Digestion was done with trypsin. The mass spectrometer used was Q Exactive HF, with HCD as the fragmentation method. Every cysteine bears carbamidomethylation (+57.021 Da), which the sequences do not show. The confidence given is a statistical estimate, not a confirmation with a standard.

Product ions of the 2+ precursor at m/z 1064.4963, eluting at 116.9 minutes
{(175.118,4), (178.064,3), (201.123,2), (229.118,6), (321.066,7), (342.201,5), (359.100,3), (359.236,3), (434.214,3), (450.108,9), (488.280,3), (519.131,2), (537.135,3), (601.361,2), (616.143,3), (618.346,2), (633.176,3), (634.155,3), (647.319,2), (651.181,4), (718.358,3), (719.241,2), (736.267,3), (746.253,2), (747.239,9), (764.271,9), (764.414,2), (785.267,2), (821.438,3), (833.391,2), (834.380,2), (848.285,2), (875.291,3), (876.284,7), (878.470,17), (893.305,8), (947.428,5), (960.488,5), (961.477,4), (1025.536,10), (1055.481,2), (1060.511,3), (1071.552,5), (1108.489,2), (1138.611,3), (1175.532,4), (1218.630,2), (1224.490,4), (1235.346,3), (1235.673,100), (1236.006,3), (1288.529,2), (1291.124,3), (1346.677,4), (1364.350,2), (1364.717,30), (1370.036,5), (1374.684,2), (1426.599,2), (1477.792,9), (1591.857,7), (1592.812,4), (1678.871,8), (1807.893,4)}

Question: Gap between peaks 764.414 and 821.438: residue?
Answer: With a residue mass of 57.021, glycine (G) matches the gap of 57.024.

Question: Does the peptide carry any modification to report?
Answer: No, none to report.

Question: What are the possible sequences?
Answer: {"CCESNLEPLFGGYIEALR": 0.99}

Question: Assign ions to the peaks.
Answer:
ion	m/z
y1	175.12
b2	321.07
y3	359.24
b3	450.11
y4	488.28
b4-H2O	519.13
b4	537.14
y5	601.36
y11(2+)	618.35
b5-H2O	633.18
b5-NH3	634.16
b5	651.18
a6	736.27
b6-H2O	746.25
b6-NH3	747.24
b6	764.27
y6	764.41
y7	821.44
b7-H2O	875.29
b7-NH3	876.28
y8	878.47
b7	893.31
y9	1025.54
p-H2O(2+)	1055.48
y10	1138.61
y11-NH3	1218.63
y11	1235.67
y12-H2O	1346.68
y12	1364.72
y13	1477.79
y14	1591.86
y15	1678.87
y16	1807.89

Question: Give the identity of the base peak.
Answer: That's y11 at m/z 1235.673, in other words the last 11 residues (PLFGGYIEALR), charge 1+.